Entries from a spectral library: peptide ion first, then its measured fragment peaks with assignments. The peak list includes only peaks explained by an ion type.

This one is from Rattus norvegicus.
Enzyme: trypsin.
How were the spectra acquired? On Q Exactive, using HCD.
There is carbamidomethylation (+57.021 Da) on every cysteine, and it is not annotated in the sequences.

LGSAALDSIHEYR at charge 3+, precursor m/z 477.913
143.118 = 46 (a2), 171.113 = 40 (b2), 175.119 = 100 (y1), 198.088 = 42 (internal GSA-H2O)
216.098 = 20 (internal GSA), 230.115 = 25 (internal SAA), 240.135 = 36 (b3-H2O), 258.146 = 29 (b3)
287.135 = 36 (internal GSAA), 338.183 = 34 (y2), 467.226 = 38 (y3), 604.282 = 70 (y4)
804.406 = 47 (y6), 919.430 = 89 (y7), 1032.504 = 43 (y8), 1103.546 = 33 (y9)
Estimated confidence: high

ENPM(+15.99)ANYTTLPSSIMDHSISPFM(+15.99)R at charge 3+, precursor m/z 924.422
175.119 = 32 (y1), 226.083 = 32 (b2-H2O), 244.092 = 42 (b2), 316.131 = 68 (internal PM(+15.99)A)
323.135 = 33 (b3-H2O), 430.175 = 57 (internal NPM(+15.99)A), 470.168 = 51 (b4-H2O), 471.162 = 22 (b4-NH3)
566.272 = 39 (y4), 589.309 = 19 (y5-CH4SO), 593.239 = 24 (internal PM(+15.99)ANY), 631.281 = 23 (internal PSSIMD)
653.311 = 53 (y5), 766.389 = 28 (y6), 778.878 = 31 (y14-CH4SO++), 810.882 = 73 (y14++)
811.380 = 84 (y14++ isotope), 818.302 = 17 (b7-H2O), 843.393 = 22 (y22+++), 843.721 = 44 (y22+++ isotope)
853.426 = 52 (y7), 917.944 = 20 (y16++), 968.474 = 45 (y17++), 990.488 = 42 (y8)
1041.502 = 27 (y18-NH3++), 1050.013 = 17 (y18++), 1105.500 = 30 (y9), 1143.030 = 16 (b21-H2O++)
1236.552 = 40 (y10), 1556.756 = 54 (y14-CH4SO), 1620.755 = 100 (y14)
Estimated confidence: high

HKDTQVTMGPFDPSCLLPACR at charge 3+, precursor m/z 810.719
175.119 = 40 (y1), 360.156 = 30 (internal PFD), 417.177 = 24 (internal GPFD), 503.239 = 100 (y4)
537.263 = 15 (y9++), 548.256 = 14 (b10++), 593.274 = 19 (b5-NH3), 616.325 = 40 (y5)
709.359 = 20 (b6), 729.407 = 20 (y6), 792.402 = 34 (b7-H2O), 793.392 = 19 (b7-NH3)
889.433 = 18 (y7), 941.457 = 16 (b8), 976.469 = 31 (y8), 998.472 = 24 (b9)
1073.522 = 95 (y9), 1188.532 = 16 (y10), 1357.612 = 23 (b12)
Estimated confidence: high